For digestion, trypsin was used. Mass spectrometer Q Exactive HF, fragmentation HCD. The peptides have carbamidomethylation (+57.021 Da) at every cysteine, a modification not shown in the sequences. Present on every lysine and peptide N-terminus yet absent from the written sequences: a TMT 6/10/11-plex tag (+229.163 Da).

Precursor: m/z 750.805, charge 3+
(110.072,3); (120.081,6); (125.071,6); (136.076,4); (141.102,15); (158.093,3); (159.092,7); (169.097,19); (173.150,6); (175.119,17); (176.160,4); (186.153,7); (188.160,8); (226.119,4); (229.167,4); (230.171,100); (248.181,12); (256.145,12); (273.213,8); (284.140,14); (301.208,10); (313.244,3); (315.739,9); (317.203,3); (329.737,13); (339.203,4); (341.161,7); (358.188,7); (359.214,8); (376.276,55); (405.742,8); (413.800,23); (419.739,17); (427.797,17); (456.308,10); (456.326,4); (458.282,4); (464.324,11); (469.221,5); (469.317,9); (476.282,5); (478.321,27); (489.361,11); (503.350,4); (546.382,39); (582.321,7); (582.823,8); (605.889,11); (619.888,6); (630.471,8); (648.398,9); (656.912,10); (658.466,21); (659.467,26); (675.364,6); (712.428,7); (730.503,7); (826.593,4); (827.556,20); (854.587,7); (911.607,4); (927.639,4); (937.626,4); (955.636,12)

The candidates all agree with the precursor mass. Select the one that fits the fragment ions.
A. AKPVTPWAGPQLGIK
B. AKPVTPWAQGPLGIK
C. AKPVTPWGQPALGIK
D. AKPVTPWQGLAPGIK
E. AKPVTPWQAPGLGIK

Pick C, AKPVTPWGQPALGIK. b and y ions that find a matching peak: 13 for A, 13 for B, 16 for C, 14 for D and 13 for E.

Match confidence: secure
Peak assignments: int PA-CO = 141.102; imm. W = 159.092; int PA = 169.097; int QP = 226.119; whole tag = 230.171; int PW-CO = 256.145; a1 = 273.213; int PW = 284.140; b1 = 301.208; b2^2 = 329.737; int PALG = 339.203; int PWG = 341.161; y1 = 376.276; b4^2 = 427.797; int PWGQ = 469.221; b5-H2O^2 = 469.317; b5^2 = 478.321; y2 = 489.361; y3 = 546.382; b7^2 = 619.888; a2 = 630.471; b8^2 = 648.398; b2 = 658.466; y4 = 659.467; b9^2 = 712.428; y5 = 730.503; a4 = 826.593; y6 = 827.556; b4 = 854.587; a5 = 927.639; b5-H2O = 937.626; b5 = 955.636